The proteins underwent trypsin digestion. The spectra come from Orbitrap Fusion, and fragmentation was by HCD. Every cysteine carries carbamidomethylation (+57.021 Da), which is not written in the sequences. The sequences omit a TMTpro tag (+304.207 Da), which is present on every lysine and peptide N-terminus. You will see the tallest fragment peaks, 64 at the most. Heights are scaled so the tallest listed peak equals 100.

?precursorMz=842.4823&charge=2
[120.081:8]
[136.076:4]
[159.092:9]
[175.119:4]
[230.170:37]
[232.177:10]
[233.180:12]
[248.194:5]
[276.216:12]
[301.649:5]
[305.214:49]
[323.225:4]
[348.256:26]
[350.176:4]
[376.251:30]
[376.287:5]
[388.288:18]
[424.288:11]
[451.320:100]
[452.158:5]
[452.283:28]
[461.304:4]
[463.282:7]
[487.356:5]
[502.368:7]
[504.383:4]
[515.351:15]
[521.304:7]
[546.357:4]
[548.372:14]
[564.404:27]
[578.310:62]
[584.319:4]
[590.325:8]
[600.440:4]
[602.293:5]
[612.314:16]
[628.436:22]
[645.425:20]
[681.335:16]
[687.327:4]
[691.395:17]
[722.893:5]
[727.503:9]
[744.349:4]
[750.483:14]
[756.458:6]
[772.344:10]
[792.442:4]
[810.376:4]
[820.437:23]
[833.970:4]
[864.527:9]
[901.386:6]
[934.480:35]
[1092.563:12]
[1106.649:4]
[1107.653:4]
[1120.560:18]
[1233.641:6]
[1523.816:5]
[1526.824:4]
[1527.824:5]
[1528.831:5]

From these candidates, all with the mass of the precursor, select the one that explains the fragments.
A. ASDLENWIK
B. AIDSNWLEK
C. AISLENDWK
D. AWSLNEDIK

A, sequence ASDLENWIK.

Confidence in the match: 99%
Peak assignments: 451.320 y1+; 578.310 b3+; 305.214 intact tag; 934.480 b6+; 376.251 b1+; 564.404 y2+; 348.256 a1+; 820.437 b5+; 1120.560 b7+; 691.395 b4+; 750.483 y3+; 1092.563 a7+; 864.527 y4+; 159.092 imm(W); 463.282 b2+; 1233.641 b8+; 1107.653 y6+ iso1; 833.970 precursor-NH3++; 1106.649 y6+; 792.442 a5+